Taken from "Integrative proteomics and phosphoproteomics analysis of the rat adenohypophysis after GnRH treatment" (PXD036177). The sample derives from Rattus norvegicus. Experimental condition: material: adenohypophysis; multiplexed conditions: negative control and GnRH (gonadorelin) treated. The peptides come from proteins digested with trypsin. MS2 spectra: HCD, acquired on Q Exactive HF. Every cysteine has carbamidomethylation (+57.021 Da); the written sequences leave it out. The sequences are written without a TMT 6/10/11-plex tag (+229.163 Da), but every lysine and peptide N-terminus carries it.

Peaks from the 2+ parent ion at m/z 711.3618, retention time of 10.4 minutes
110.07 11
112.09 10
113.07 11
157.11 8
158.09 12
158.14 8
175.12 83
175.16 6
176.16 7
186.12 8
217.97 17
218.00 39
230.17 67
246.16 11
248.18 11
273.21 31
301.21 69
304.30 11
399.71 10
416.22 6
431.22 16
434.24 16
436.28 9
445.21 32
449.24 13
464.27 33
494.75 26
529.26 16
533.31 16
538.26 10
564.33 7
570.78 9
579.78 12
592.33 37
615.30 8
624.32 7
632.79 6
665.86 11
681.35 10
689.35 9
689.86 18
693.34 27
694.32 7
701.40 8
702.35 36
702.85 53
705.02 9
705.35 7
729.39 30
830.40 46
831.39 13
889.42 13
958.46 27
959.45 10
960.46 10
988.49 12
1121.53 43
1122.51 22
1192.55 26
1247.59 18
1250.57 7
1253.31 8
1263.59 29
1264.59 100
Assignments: y1 175.12; b1 301.21; cleaved tag 230.17; p-NH3^2 702.85; y7 830.40; y9 1121.53; b3 592.33; p-H2O^2 702.35; b2 464.27; b5^2 445.21; a1 273.21; b4 729.39; y8 958.46; y6 693.34; b6^2 494.75; y4 434.24; y5 533.31; b7-H2O^2 529.26; b5 889.42; b6 988.49; y1-NH3 158.09; b8-H2O^2 579.78; imm(H) 110.07; y2 246.16; b7^2 538.26; imm(R-NH3) 112.09; a2 436.28; b9-H2O^2 615.30; y1-H2O 157.11; b9^2 624.32; a3 564.33
Best match: AYQHCVSTAR
Confidence: 0.99
Mods: only the fixed ones; Theoretical neutral mass: 1420.7084 Da; Precursor mass error: +0.4 ppm; Intensity explained: 62%; Backbone bonds with an ion: 9 of 9; Order not fixed by the main ion series: none